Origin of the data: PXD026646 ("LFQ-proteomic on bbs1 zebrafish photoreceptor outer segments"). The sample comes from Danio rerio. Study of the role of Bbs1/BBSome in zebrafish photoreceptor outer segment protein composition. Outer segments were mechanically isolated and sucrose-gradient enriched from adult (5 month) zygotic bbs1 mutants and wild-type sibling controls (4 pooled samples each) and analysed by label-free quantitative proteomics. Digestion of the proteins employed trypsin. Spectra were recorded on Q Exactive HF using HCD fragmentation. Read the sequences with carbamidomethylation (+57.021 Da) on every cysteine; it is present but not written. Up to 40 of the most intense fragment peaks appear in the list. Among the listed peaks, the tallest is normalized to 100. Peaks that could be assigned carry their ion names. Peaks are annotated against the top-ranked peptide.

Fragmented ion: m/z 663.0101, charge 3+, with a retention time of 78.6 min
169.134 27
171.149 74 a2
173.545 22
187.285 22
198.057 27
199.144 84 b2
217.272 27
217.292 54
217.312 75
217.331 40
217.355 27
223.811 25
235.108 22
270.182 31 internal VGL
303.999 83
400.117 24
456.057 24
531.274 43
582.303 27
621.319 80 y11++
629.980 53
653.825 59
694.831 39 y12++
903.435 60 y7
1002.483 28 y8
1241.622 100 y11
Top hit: VVVGLMM(+15.99)PAAVYDAHELR, 0.85 or VVVGLM(+15.99)MPAAVYDAHELR, 0.05
These differ only in where the modification sits.
PTMs: oxidation on M7 | Chemical formula: C88H143N23O25S2 | Error: +0.9 ppm | Explained intensity: 42% | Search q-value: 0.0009 | From protein: Annexin A4 isoform X1 (anxa4, A0AC58GJ28) | Location: 81-98 | Protein's organism: Danio rerio | Measured neutral mass: 1986.008 Da | Stretches of unproven order: V3-M6, P8-A10, Y12-R18